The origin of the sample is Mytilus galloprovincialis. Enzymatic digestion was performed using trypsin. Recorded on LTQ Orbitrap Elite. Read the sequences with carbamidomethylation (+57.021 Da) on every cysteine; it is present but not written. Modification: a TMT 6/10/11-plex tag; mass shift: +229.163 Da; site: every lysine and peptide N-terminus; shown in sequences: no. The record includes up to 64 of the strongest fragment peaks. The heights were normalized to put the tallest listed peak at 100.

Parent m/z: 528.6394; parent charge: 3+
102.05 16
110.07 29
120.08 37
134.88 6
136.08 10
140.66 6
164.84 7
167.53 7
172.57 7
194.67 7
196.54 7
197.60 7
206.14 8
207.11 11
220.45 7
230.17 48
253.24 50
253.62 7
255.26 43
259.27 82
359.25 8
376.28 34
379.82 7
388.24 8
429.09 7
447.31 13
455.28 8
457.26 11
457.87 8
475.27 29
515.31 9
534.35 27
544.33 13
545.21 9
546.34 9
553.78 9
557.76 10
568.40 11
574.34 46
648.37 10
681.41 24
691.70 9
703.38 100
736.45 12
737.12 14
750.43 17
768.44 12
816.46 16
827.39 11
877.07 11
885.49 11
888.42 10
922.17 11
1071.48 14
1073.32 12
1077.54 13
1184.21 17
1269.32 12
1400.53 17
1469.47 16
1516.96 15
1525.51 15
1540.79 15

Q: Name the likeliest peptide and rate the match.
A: ASSVEISFSAK (99%)

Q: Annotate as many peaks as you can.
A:
* 102.05 = imm E
* 120.08 = imm F
* 230.17 = intact tag
* 359.25 = y1-17
* 376.28 = y1
* 388.24 = b2
* 447.31 = y2
* 457.26 = b3-18
* 475.27 = b3
* 534.35 = y3
* 546.34 = a4
* 574.34 = b4
* 681.41 = y4
* 703.38 = b5
* 750.43 = y5-18
* 768.44 = y5
* 816.46 = b6
* 885.49 = b7-18

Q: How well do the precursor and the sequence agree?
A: m/z calculated: 528.6397. Resulting error: -0.5 ppm.